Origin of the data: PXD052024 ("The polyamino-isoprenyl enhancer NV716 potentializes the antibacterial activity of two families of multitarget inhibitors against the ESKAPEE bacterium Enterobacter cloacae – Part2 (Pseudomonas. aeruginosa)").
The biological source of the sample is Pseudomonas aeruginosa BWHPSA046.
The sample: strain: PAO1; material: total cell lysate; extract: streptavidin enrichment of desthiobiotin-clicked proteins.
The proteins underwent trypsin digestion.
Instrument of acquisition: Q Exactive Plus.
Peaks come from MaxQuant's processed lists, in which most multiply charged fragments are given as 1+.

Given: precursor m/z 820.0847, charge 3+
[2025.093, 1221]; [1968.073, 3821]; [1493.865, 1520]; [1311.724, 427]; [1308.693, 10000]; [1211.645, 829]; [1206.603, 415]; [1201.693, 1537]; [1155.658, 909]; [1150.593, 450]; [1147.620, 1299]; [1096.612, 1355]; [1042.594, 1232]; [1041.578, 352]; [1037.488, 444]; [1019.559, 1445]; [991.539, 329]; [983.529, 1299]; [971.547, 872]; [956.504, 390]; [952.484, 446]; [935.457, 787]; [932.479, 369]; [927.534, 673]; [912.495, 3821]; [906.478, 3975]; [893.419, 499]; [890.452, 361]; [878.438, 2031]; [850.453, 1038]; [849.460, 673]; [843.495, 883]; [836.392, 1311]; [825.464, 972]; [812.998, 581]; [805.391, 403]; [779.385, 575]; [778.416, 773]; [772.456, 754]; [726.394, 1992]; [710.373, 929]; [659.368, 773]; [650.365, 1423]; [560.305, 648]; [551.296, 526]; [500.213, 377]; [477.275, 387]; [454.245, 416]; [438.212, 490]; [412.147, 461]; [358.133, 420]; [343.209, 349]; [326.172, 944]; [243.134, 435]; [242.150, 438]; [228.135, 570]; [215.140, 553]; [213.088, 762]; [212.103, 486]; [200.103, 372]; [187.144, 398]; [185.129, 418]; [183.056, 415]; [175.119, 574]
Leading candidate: [+57.0215]-ANDAAGDGTTTATVLAQAIVNEGLK (speculative, 30%); AND[+57.0215]AAGDGTTTATVLAQAIVNEGLK (speculative, 10%)
Fragment matches, taking the likeliest candidate: 1042.594 [y(10)]; 1155.658 [y(11)]; 843.495 [y(8)]; 971.547 [y(9)]; 659.368 [y(6)]; 772.456 [y(7)]; 560.305 [y(5)]; 412.147 [b(4)-NH3]; 358.133 [b(3)]; 477.275 [y(9)-H2O^2]; 500.213 [b(5)]